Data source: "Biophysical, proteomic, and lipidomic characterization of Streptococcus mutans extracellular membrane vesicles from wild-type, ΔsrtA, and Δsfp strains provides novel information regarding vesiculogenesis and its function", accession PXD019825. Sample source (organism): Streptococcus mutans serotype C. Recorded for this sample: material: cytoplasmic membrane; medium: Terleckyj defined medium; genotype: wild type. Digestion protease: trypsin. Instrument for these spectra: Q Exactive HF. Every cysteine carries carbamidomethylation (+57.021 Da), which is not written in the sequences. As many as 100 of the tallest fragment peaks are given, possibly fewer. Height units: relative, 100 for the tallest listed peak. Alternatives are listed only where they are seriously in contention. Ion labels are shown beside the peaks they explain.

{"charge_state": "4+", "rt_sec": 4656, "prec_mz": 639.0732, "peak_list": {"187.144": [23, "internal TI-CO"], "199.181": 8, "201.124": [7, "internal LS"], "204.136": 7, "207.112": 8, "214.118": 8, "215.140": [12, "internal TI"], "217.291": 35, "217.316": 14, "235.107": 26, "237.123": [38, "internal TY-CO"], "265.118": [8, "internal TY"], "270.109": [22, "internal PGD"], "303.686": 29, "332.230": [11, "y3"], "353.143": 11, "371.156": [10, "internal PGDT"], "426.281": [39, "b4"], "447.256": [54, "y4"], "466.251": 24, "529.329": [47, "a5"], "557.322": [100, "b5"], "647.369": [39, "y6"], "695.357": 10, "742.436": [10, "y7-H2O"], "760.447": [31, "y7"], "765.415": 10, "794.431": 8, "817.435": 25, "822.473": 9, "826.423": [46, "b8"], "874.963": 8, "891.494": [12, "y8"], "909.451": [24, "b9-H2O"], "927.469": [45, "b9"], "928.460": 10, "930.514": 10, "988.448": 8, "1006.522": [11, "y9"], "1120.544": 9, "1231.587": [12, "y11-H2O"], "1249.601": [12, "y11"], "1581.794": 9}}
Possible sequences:
  RVIGMPGDTITYENDMLSIN(+0.98)GKK (prob. 98%)
Mods: deamidation on N20
Precursor error: +0.9 ppm
Intensity explained: 68%
Bonds covered: 11 of 22
Observed mass: 2552.264 Da